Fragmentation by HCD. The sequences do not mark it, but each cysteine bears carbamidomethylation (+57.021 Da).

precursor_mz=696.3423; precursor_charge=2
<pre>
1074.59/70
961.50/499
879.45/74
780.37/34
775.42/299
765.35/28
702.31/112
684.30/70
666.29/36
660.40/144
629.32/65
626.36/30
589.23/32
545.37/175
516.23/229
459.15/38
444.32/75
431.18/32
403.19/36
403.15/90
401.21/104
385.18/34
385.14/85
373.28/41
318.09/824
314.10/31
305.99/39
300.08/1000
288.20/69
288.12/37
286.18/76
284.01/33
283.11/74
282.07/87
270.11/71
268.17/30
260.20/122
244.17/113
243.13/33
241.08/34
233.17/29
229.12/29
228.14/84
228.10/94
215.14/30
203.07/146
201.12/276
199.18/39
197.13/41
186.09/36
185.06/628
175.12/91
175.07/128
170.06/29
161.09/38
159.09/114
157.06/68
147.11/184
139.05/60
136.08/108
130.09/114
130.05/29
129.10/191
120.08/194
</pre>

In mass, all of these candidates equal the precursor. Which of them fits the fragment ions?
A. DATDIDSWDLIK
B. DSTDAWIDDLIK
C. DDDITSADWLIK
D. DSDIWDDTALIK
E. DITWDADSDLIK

D (DSDIWDDTALIK). Counting the matched b and y ions gives 6 for A, 4 for B, 3 for C, 12 for D and 5 for E.

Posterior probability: 99%
Fragment annotation: 300.08 [b3-H2O], 318.09 [b3], 185.06 [b2-H2O], 961.50 [y8], 775.42 [y7], 201.12 [int DI-CO], 129.10 [y1-H2O], 147.11 [y1], 545.37 [y5], 203.07 [b2], 660.40 [y6], 175.07 [a2], 260.20 [y2], 159.09 [Imm-W], 130.09 [y1-NH3], 401.21 [int DTAL], 403.15 [int DDTA], 286.18 [int TAL], 444.32 [y4], 270.11 [int DTA-H2O], 1074.59 [y9], 373.28 [y3], 288.12 [int DTA], 431.18 [b4], 268.17 [int TAL-H2O], 229.12 [int DI]